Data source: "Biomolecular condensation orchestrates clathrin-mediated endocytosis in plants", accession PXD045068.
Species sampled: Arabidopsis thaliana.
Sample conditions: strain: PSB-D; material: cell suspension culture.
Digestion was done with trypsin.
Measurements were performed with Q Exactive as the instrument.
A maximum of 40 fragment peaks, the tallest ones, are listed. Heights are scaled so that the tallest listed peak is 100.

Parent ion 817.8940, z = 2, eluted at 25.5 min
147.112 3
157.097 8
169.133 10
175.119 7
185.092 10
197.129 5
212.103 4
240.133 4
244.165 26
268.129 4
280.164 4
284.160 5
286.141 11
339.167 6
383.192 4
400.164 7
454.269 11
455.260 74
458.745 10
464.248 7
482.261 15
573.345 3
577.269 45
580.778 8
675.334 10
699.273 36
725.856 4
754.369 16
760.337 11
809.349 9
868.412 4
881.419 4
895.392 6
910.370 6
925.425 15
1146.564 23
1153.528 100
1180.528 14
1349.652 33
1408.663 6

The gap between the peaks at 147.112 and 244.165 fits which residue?
For a gap of 97.053, the match is proline (P), with residue mass 97.053.

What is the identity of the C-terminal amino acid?
K, lysine.

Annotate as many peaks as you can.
{"y(1)": 147.112, "a(2)": 157.097, "int. PV-CO": 169.133, "b(2)": 185.092, "int. PV": 197.129, "int. NP": 212.103, "y(2)": 244.165, "b(3)-H2O": 268.129, "b(3)": 286.141, "b(4)": 383.192, "int. PMGN": 400.164, "a(5)": 454.269, "y(4)": 455.260, "b(5)-H2O": 464.248, "b(5)": 482.261, "y(11)²⁺": 577.269, "y(13)²⁺": 675.334, "y(14)²⁺": 725.856, "y(7)": 754.369, "y(8)": 868.412, "b(9)": 881.419, "y(9)": 925.425, "y(11)": 1153.528, "b(12)": 1180.528, "y(13)": 1349.652}

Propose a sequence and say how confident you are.
- SPTPVPMGNPSDPNPK, probability 99%

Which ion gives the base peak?
The peak at m/z 1153.528 comes from y(11), that is, the last 11 residues (PMGNPSDPNPK), charge 1+.